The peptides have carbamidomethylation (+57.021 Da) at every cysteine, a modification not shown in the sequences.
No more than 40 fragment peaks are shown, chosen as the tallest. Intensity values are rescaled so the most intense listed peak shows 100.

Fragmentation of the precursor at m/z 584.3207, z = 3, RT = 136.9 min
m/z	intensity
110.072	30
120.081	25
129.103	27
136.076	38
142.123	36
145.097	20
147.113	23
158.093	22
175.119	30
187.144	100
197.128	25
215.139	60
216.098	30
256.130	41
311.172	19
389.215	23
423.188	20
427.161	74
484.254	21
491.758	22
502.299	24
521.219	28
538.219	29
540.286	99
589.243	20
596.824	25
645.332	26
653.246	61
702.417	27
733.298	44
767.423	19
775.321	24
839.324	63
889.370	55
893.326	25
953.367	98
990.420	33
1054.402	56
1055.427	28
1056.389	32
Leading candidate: (fo)-VQLLHSQNTSLINQK
Match confidence: tentative, 40%
Not ruled out: none of these (tentative, 60%)
Measured neutral mass: 1749.940 Da
What each peak is: 256.130 = b2, 110.072 = imm(H), 702.417 = y6, 129.103 = y1-H2O, 502.299 = y4, 147.113 = y1, 389.215 = y3

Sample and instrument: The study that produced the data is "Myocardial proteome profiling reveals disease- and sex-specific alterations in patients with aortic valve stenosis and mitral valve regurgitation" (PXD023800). Taxon: Homo sapiens. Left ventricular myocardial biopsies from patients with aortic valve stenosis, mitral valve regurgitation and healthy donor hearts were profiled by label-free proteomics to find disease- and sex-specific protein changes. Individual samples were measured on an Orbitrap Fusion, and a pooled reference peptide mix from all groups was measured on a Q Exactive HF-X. Sample conditions: run type: pooled QC; method: Q Exactive HF-X, label-free data-dependent acquisition, unfractionated. The enzyme used for digestion was trypsin. Fragment ions were generated by HCD.